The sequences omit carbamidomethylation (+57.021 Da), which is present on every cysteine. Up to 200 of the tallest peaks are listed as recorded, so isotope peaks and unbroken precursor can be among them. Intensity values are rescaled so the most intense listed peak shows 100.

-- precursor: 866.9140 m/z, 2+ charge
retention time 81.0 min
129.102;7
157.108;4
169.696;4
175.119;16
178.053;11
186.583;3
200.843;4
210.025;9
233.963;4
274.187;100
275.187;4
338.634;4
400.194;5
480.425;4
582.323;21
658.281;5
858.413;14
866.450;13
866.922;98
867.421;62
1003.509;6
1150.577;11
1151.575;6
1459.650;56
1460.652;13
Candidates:
1. RNEEELNIQMSDVR, 90%
Elemental formula: C69H117N23O27S; Monoisotopic mass: 1731.8210 Da; Precursor error: -4.4 ppm; Explained intensity: 75%; Cleavages seen: 4 of 13; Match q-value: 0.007; Protein: Treble clef zinc finger domain-containing protein (LtaPh_1803400, A0A640KEX0); Position in protein: 74-87; Taxon: Leishmania tarentolae; Precursor neutral mass: 1731.813 Da; Stretches of unproven order: R1-E3, L6-D12
Peaks accounted for:
  157.108 y1-H2O
  175.119 y1
  274.187 y2
  275.187 y2 isotope
  400.194 b3
  658.281 b5
  866.922 parent++
  867.421 parent++ isotope
  1459.650 b12
  1460.652 b12 isotope

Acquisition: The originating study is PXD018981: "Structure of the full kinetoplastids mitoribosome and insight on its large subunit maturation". The study's record names Leishmania tarentolae and Trypanosoma cruzi cruzi. Cryo-EM study of mitoribosomes purified from the kinetoplastid parasites Leishmania tarentolae and Trypanosoma cruzi. Proteomics of the purified mitoribosome samples identifies their protein composition. The two species are analysed separately, without a treatment comparison. The protein sample was treated with trypsin for digestion. Note that the data were acquired on Q Exactive with HCD fragmentation.